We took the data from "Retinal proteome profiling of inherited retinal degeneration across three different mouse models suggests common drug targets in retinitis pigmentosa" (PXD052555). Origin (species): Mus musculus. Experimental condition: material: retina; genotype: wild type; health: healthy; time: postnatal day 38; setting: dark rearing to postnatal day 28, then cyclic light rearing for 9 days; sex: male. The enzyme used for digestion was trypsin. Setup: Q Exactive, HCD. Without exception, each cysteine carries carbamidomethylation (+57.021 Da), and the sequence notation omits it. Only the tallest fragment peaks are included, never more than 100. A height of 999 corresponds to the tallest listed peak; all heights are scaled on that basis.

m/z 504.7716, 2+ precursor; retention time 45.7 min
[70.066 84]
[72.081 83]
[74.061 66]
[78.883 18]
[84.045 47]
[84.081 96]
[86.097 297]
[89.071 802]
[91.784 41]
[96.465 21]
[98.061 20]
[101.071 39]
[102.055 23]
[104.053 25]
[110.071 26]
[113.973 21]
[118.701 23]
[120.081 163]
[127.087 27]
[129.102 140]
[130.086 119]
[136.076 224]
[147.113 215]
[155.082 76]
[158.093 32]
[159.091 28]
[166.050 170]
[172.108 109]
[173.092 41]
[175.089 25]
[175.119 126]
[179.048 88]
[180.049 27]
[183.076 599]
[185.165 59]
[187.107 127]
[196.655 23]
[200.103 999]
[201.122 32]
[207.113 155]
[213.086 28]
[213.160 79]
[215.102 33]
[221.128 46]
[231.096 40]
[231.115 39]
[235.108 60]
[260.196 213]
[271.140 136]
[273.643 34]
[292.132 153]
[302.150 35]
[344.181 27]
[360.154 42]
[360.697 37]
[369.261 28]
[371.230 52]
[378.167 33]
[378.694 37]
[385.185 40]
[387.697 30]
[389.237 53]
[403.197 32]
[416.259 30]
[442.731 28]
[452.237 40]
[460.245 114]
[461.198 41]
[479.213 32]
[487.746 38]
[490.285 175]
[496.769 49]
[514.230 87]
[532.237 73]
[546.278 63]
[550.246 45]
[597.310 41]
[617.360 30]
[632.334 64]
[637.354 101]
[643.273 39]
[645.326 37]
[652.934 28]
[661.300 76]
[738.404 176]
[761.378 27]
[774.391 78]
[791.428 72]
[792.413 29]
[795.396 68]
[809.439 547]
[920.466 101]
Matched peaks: 147.113 is y(1); 260.196 is y(2); 389.237 is y(3); 490.285 is y(4); 637.354 is y(5); 738.404 is y(6); 809.439 is y(7); 200.103 is b(2); 271.140 is b(3); 129.102 is y(1)-H2O; 130.086 is y(1)-NH3; 371.230 is y(3)-H2O; 360.697 is y(6)-H2O 2+; 791.428 is y(7)-H2O; 792.413 is y(7)-NH3; 920.466 is y(8)-NH3; 460.245 is y(8)-H2O 2+; 183.076 is b(2)-NH3; 172.108 is a(2); 155.082 is internal AT-H2O; 173.092 is internal AT; 213.086 is internal TE-H2O; 231.096 is internal TE; 344.181 is internal TEI; 360.154 is internal FTE-H2O; 378.167 is internal FTE; 479.213 is internal TFTE; 74.061 is T immonium; 84.045 is E-H2O immonium; 84.081 is K-NH3 immonium; 86.097 is L/I immonium; 101.071 is Q immonium; 102.055 is E immonium; 120.081 is F immonium
What it could be:
  AQATFTEIK [99%]
Modifications: none | Precursor mass error: -0.1 ppm | Share of listed intensity explained: 56% | Cleavages seen: 7 of 8 | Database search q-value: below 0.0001 | Order taken from the database: A1-Q2